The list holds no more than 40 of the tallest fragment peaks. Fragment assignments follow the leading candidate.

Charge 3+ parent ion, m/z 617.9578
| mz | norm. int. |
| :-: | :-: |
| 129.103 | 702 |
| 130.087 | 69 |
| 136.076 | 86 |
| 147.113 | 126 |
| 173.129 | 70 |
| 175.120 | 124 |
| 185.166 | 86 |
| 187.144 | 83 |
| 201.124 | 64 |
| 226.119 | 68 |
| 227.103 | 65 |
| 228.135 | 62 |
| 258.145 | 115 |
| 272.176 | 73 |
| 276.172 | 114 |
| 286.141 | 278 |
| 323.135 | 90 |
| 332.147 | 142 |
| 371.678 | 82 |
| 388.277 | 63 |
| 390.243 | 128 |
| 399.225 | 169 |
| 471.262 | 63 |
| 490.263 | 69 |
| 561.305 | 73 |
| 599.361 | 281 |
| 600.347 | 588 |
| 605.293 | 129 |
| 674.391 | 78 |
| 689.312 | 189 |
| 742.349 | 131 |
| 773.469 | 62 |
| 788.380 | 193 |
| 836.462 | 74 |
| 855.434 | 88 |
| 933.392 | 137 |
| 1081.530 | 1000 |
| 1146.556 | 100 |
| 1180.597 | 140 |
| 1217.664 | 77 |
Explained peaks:
  332.147 y3 +PSE
  689.312 y6 +DNK
  788.380 y7 +V
  933.392 b9-H2O
Call: (+27.99)-TGNSSFEVTLVDNKPSE
Probability: 10%
Alternatives: TGNS(+27.99)SFEVTLVDNKPSE (10%); TGNSS(+27.99)FEVTLVDNKPSE (10%); T(+27.99)GNSSFEVTLVDNKPSE (5%)
These differ only in where the modification sits.
Observed mass: 1850.852 Da

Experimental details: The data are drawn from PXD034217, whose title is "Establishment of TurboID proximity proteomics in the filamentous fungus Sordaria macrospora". Sample from Sordaria macrospora. Experimental condition: material: mycelium; medium: Sordaria Westergaard's medium with 50 nM biotin and 40 mg/L arginine; time: 4 days growth; treatment: biotin boost 10 µM, 30 min; extract: biotin affinity purification (Strep-Tactin). The protease used was trypsin. The data come from Q Exactive HF. Charge deconvolution was applied to those fragments whose charge was readable.